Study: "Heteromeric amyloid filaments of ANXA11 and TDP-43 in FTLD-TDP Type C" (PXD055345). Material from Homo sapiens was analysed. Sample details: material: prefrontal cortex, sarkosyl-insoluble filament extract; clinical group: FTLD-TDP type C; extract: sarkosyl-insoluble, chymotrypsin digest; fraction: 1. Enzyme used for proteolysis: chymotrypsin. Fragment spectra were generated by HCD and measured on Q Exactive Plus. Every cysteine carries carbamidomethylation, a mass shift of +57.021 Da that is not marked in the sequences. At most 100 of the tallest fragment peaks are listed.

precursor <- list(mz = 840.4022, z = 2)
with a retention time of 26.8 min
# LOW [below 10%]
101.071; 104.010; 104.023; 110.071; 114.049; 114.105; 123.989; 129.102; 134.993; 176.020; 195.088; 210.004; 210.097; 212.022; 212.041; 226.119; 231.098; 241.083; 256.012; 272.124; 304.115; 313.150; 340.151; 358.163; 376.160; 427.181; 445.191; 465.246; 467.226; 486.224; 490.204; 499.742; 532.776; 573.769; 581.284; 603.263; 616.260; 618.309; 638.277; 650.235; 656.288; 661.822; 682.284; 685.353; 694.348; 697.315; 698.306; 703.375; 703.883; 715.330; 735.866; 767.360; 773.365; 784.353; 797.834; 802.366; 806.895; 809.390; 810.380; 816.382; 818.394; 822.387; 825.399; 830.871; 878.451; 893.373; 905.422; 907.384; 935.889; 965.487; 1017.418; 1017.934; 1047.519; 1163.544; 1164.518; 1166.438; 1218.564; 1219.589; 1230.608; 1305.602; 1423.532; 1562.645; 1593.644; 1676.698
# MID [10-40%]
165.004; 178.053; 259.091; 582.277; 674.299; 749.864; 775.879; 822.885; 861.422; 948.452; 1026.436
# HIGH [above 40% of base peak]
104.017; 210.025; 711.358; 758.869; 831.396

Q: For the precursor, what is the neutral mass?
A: Result 1678.790 Da; calc: (m/z − 1.00728) × 2.

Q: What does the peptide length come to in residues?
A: 15 amino acid residues.

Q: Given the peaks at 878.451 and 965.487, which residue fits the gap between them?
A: Gap: 87.036 | Match: serine (S) | Residue mass: 87.032

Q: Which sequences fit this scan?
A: EEVSGNVSPGTRREY
Chance of being right: 0.99
Not ruled out: none found

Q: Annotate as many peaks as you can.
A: y3 +REY = 467.226 | y7 = 878.451 | y8 +S = 965.487 | y9^2 +V = 532.776 | y11^2 +GN = 618.309 | y12^2 +S = 661.822 | y13^2 +V = 711.358 | y14^2 +E = 775.879 | b2 +EE = 259.091 | b3 +V = 358.163 | b4 +S = 445.191 | b6 +GN = 616.260 | b7 +V = 715.330 | b8 +S = 802.366 | b13^2 = 685.353 | b14^2 +E = 749.864 | y7-NH3 = 861.422 | y8-NH3 = 948.452 | y9-NH3 = 1047.519 | y10-NH3^2 = 581.284 | y11-NH3 = 1218.564 | y12-NH3 = 1305.602 | y14-NH3^2 = 767.360 | b2-H2O = 241.083 | b3-H2O = 340.151 | b4-H2O = 427.181 | b7-H2O = 697.315 | b7-NH3 = 698.306 | b8-H2O = 784.353 | a2 = 231.098 | p-H2O^2 = 831.396

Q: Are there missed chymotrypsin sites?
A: None.

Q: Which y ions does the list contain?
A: y3, y7, y8, y9, y11, y12, y13 and y14.

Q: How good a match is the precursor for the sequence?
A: Error -0.7 ppm vs. calculated m/z 840.4028.